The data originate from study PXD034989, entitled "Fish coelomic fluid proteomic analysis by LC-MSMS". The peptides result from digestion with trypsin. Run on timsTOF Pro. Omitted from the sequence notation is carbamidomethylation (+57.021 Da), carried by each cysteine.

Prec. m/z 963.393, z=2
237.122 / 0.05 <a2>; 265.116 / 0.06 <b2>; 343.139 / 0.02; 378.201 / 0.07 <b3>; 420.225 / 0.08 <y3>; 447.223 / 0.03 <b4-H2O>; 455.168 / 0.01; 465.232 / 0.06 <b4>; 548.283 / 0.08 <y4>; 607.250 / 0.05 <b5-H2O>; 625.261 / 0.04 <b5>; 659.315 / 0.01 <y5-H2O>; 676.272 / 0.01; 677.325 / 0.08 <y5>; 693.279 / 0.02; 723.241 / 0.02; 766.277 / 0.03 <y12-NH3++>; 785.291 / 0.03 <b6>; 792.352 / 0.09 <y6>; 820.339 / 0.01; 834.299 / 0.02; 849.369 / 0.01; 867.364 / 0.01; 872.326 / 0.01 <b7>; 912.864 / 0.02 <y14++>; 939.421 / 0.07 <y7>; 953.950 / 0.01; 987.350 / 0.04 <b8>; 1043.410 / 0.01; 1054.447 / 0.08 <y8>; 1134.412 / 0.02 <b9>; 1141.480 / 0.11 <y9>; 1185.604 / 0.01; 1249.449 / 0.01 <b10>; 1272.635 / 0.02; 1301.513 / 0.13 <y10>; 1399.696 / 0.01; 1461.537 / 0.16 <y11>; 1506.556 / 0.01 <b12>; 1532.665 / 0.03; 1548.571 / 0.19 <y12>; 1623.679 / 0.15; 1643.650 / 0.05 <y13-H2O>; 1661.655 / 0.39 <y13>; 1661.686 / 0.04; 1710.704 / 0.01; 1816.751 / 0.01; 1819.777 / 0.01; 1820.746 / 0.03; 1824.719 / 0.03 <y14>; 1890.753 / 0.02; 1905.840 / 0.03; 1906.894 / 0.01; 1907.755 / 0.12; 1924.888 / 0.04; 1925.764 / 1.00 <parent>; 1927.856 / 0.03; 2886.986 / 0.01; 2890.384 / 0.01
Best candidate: TYLSCCSDFDEQCLK
How sure: 99%
Modifications: only the fixed ones | Molecular formula: C79H120N20O30S3 | Monoisotopic mass: 1924.7641 Da | Neutral mass: 1924.771 Da | Order taken from the database: C13-K15